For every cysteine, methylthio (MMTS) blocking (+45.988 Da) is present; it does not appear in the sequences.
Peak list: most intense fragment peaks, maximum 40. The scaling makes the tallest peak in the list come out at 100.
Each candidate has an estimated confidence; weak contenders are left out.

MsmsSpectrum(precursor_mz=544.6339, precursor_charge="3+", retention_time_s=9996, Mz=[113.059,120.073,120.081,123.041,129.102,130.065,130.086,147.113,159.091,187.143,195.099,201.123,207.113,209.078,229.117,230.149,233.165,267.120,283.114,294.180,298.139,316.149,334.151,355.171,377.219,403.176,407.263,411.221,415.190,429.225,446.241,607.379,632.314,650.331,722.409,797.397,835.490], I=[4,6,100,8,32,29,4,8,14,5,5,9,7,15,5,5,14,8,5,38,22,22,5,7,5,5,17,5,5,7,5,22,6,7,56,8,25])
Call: TKFWSFLDSLIFK
Confidence in the match: 99%
Modified residues: none; Mass error: +2.4 ppm; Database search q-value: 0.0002; From protein: Nucleoporin NUP192 (NUP192, P47054); Residues: 669-681; Measured neutral mass: 1630.880 Da
Ion assignments:
y(1) 147.113
y(2) 294.180
y(3) 407.263
y(5) 607.379
y(6) 722.409
y(7) 835.490
b(2) 230.149
b(3) 377.219
b(5) 650.331
b(6) 797.397
y(1)-H2O 129.102
y(1)-NH3 130.086
b(5)-H2O 632.314
int(SL) 201.123
int(LD) 229.117
int(LDS-H2O) 298.139
int(LDS) 316.149
immonium F 120.081
immonium W 159.091

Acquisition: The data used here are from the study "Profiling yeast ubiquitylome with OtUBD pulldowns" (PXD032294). Sample: Saccharomyces cerevisiae. Conditions of this sample: material: whole cell lysate, affinity pulldown eluate; medium: YPD; time: mid-exponential phase. Proteolysis was carried out with trypsin. Instrument of acquisition: Q Exactive.